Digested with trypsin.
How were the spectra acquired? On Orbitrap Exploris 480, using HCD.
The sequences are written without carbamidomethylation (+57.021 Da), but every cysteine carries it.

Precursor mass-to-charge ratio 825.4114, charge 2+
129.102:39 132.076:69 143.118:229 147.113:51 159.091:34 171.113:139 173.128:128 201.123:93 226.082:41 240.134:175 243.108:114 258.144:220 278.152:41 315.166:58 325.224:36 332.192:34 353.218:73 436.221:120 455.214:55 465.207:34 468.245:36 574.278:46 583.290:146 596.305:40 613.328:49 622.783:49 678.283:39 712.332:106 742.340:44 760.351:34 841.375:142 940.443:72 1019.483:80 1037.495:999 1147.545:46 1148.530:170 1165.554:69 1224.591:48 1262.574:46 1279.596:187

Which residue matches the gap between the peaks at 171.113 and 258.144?
Gap of 87.031 observed, consistent with residue mass 87.032 for serine (S).

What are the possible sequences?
{"GISLNQPVEEFGTMK": "99%"}

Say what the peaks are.
y9 1037.495; a2 143.118; b3 258.144; y11 1279.596; b3-H2O 240.134; y10-NH3 1148.530; y5 583.290; y7 841.375; b2 171.113; internal-IS-CO 173.128; y4 436.221; internal-NQ 243.108; y6 712.332; internal-IS 201.123; y9-H2O 1019.483; b4-H2O 353.218; y8 940.443; y10 1165.554; internal-SLN 315.166; internal-PVEE 455.214; y1 147.113; b6 613.328; y11-NH3 1262.574; y10-H2O 1147.545; y10-H2O 2+ 574.278; y2 278.152; b6-NH3 596.305; y1-H2O 129.102; b5-NH3 468.245

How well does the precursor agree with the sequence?
theoretical_mz=825.4138; error=-2.9 ppm.

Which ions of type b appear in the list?
b2, b3 and b6.